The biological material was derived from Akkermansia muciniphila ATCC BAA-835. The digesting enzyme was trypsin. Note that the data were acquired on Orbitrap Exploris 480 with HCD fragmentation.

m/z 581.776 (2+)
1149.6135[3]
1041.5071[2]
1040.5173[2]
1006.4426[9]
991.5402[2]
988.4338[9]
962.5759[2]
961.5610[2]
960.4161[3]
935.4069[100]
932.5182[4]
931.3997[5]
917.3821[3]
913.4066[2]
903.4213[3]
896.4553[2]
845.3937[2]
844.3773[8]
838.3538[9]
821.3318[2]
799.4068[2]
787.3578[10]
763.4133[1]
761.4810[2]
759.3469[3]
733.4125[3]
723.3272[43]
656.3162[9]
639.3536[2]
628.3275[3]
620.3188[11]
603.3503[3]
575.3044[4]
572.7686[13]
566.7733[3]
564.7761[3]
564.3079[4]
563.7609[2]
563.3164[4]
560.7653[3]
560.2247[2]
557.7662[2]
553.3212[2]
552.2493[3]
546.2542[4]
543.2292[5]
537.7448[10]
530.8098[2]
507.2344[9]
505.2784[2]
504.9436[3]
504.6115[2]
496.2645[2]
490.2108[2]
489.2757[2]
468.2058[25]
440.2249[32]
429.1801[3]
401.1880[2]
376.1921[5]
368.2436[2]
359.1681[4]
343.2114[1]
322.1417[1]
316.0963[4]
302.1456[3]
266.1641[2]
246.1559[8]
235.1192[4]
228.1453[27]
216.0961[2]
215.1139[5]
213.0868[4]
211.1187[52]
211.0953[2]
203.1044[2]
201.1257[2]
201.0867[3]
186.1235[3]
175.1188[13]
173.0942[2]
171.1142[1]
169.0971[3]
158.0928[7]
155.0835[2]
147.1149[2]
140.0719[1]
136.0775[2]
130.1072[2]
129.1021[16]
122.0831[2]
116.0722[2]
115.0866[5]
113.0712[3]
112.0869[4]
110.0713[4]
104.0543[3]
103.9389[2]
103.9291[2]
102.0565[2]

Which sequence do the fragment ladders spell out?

The precursor, m/z 581.776 with charge state 2+, has neutral mass 1161.537 Da.

The y series is read from the C-terminus and starts from water plus a proton (19.018):
y1 175.1188: +156.1010 = R
y? 376.1921: +201.0733 = a gap consistent with N + S
y? 507.2344: +131.0423 = M
y? 620.3188: +113.0844 = L/I
y? 723.3272: +103.0084 = C
y? 838.3538: +115.0266 = D
y? 935.4069: +97.0531 = P
What remains between the final y ion and the whole peptide (MH+)? 227.14 = a gap consistent with A + R, or L/I + N, or Q + V

b-ion series, N-terminus onward, starting at 1.007 (a proton):
b2 228.1453: +227.1380 = a gap consistent with A + R, or L/I + N, or Q + V
b4 440.2249: +212.0796 = a gap consistent with D + P
b5 543.2292: +103.0043 = C
b6 656.3162: +113.0870 = L/I
b7 787.3578: +131.0416 = M
b8 844.3773: +57.0195 = G
b10 988.4338: +144.0565 = a gap consistent with G + S
Subtracting water and the last b ion from MH+: 156.10 = R

So far the sequence reads <227.1380>PDCLMG<144.0565>R, with masses in place of the unread parts. Each L may be isoleucine.

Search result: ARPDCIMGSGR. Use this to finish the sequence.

- AR: calculated 227.138, observed 227.1380
- SG: calculated 144.053, observed 144.0565
Total: 1161.538 Da calculated, 1161.537 Da from the precursor.

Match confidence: 0.99
Assigned peaks: [(104.0543, "immonium M"), (112.0869, "immonium R-NH3"), (158.0928, "y(1)-NH3"), (175.1188, "y(1)"), (211.1187, "b(2)-NH3"), (213.0868, "int. PD"), (215.1139, "y(2)-NH3"), (228.1453, "b(2)"), (302.1456, "y(3)-NH3"), (316.0963, "int. PDC"), (359.1681, "y(4)-NH3"), (376.1921, "y(4)"), (429.1801, "int. PDCI"), (440.2249, "b(4)"), (468.2058, "y(9)(2+)"), (490.2108, "y(5)-NH3"), (507.2344, "y(5)"), (537.7448, "y(10)-NH3(2+)"), (543.2292, "b(5)"), (546.2542, "y(10)(2+)"), (572.7686, "parent-H2O(2+)"), (620.3188, "y(6)"), (628.3275, "a(6)"), (656.3162, "b(6)"), (723.3272, "y(7)"), (787.3578, "b(7)"), (821.3318, "y(8)-NH3"), (838.3538, "y(8)"), (844.3773, "b(8)"), (913.4066, "b(9)-H2O"), (935.4069, "y(9)"), (988.4338, "b(10)")]